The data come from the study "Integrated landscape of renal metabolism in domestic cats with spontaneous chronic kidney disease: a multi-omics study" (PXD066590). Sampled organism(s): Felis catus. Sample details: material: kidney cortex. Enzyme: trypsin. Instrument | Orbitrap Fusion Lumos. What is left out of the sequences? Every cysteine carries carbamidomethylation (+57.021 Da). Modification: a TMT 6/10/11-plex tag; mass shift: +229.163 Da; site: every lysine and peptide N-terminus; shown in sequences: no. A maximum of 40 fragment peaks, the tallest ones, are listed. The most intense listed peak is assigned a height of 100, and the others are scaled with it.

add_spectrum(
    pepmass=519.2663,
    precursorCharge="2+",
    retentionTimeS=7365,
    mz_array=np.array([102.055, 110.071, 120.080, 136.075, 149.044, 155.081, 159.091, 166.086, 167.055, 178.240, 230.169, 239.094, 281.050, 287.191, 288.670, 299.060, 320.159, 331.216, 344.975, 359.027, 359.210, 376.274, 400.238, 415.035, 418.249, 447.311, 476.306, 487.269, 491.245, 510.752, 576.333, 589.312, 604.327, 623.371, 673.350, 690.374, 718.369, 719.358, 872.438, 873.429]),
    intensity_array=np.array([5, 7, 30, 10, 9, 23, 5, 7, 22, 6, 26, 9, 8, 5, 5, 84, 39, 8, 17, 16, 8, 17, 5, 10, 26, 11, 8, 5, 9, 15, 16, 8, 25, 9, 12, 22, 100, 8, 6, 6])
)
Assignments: 166.086 -> y1 +F, 320.159 -> y3 +PG, 331.216 -> b1 +T, 418.249 -> b2 +S, 604.327 -> b3 +W, 718.369 -> b4 +N, 872.438 -> b6 +PG, 400.238 -> b2-H2O, 576.333 -> a3, 690.374 -> a4, 510.752 -> precursor-NH3(2+), 155.081 -> internal PG, 120.080 -> immonium F, 159.091 -> immonium W, 230.169 -> whole tag
Candidate sequences: {"TSWNPGF": "95%"}
Monoisotopic mass: 1036.5181 Da; Share of listed intensity explained: 53%; Backbone bonds with an ion: 5 of 6; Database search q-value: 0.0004; Source protein: Translation initiation factor IF-2, mitochondrial (MTIF2, A0ABI7VRK0); Observed mass: 1036.518 Da; Stretches of unproven order: P5-G6